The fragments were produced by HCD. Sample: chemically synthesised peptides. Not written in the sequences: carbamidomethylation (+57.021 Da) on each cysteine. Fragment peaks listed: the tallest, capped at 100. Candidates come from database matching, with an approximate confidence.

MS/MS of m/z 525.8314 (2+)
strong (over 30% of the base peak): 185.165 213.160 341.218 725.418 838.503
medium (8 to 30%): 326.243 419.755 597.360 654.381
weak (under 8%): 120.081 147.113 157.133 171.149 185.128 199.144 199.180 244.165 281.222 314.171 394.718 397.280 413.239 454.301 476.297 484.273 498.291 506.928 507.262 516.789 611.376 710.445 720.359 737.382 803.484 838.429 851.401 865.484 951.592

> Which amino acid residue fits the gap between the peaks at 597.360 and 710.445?
The residue mass of leucine or isoleucine (L/I) is 113.084, which matches the gap of 113.085.

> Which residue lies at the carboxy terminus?
Lysine, symbol K.

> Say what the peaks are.
147.11 y1 | 244.17 y2 | 341.22 y3 | 454.30 y4 | 654.38 y6 | 725.42 y7 | 838.50 y8 | 419.76 y8²⁺ | 951.59 y9 | 476.30 y9²⁺ | 213.16 b2 | 326.24 b3 | 397.28 b4 | 597.36 b6 | 710.45 b7 | 185.17 a2 | 157.13 IA-CO internal | 185.13 IA internal | 314.17 IAE internal

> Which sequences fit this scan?
VIIAEALPPK
Confidence in the match: almost certain, 99%